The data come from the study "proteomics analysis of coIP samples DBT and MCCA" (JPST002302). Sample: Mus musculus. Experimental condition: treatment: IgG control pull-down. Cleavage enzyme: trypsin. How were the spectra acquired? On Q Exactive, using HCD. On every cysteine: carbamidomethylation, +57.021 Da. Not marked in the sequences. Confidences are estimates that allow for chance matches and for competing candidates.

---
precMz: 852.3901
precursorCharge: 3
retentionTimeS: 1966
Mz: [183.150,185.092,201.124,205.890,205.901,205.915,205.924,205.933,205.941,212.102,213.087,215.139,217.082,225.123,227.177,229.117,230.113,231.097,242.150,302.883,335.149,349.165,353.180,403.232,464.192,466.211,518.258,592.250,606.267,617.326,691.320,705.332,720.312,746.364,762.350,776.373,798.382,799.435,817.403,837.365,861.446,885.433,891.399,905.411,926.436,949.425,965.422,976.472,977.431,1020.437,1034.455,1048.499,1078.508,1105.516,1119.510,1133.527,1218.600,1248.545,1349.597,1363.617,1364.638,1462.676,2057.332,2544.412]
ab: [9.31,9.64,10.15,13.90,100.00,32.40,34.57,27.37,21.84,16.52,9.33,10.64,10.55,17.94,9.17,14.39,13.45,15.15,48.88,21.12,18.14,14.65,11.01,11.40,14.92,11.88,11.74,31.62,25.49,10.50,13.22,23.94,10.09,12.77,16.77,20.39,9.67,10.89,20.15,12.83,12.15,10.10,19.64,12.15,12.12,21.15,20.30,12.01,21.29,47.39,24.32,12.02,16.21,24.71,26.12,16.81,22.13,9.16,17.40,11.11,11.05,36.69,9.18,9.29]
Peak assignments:
y2: 335.15
y3: 464.19
y4: 592.25
y5: 691.32
y6: 762.35
y7: 891.40
y8: 1020.44
y9: 1119.51
y10: 1248.55
y11: 1349.60
b7: 837.37
b8: 965.42
b9: 1078.51
Interpretation: KM(diox)ESDLTQLQTEVEEAVQECR (0.80) or none of these (0.20)
Precursor neutral mass: 2554.148 Da